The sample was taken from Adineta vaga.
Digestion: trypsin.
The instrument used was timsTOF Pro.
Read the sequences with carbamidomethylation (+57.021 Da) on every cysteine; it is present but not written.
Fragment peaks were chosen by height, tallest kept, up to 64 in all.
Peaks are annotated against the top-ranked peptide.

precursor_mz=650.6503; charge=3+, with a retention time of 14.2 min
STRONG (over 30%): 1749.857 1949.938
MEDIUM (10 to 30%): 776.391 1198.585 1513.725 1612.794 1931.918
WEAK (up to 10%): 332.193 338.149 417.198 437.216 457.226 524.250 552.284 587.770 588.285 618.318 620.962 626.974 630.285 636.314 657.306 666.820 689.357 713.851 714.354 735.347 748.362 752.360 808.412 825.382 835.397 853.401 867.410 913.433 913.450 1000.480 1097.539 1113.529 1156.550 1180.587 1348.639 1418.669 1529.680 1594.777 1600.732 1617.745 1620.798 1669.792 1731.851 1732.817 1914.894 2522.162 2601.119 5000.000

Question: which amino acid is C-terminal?
Residue: lysine (K).

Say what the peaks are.
332.193	y3
338.149	b3
417.198	SIDT internal
437.216	b4
457.226	y9(2+)
524.250	b5
587.770	b11(2+)
618.318	y6
626.974	y18(3+)
657.306	y13(2+)
666.820	b13(2+)
689.357	y7
713.851	y14(2+)
748.362	y15-H2O(2+)
752.360	b7
776.391	y8
835.397	b8-H2O
853.401	b8
913.450	y9
1000.480	y10
1097.539	y11
1156.550	b11-H2O
1180.587	y12-H2O
1198.585	y12
1513.725	y15
1529.680	b15-H2O
1594.777	y16-H2O
1600.732	b16-H2O
1612.794	y16
1731.851	y17-H2O
1732.817	b17
1749.857	y17
1949.938	parent

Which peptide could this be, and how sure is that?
{"AEHVSIDTPSHSANTANAK": "99%"}